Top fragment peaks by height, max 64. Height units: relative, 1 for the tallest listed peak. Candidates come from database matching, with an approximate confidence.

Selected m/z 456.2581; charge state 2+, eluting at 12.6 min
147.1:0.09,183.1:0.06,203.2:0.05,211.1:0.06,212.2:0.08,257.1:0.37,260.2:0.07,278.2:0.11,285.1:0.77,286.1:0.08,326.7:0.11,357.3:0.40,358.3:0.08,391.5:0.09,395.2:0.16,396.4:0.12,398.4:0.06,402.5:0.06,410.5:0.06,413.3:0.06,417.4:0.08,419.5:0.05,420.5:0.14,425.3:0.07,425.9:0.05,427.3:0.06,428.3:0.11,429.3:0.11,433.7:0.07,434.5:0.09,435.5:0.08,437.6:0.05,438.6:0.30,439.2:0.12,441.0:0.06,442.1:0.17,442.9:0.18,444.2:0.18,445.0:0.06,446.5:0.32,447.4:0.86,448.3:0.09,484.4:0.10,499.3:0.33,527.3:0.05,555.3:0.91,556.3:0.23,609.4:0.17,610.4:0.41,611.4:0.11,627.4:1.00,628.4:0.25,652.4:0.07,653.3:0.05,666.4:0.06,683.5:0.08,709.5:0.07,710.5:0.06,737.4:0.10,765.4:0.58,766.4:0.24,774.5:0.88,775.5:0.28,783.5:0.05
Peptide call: HFQAAPIK (confident, 99%)
Formula: C43H66N12O10
Monoisotopic mass: 910.5025 Da
Matched intensity: 67%
Backbone bonds with an ion: 7 of 7
Observed mass: 910.502 Da
Peak annotations: 147.1 (y1), 257.1 (a2), 260.2 (y2), 278.2 (b5²⁺), 285.1 (b2), 326.7 (b6²⁺), 357.3 (y3), 358.3 (y3 13C), 395.2 (b3-H2O), 413.3 (b3), 428.3 (y4), 447.4 (precursor-H2O²⁺), 484.4 (b4), 499.3 (y5), 527.3 (a5), 555.3 (b5), 556.3 (b5 13C), 627.4 (y6), 628.4 (y6 13C), 652.4 (b6), 737.4 (a7), 765.4 (b7), 766.4 (b7 13C), 774.5 (y7), 775.5 (y7 13C)

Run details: This one is from Bacillus subtilis subsp. subtilis str. 168. Recorded for this sample: strain: 168 trp+; material: cells (intracellular proteins); extract: Lys-C digest; method: LTQ Orbitrap Elite, CID. The technique used to fragment the peptides was CID. MS2 resolution: low (0.5 m/z tolerance).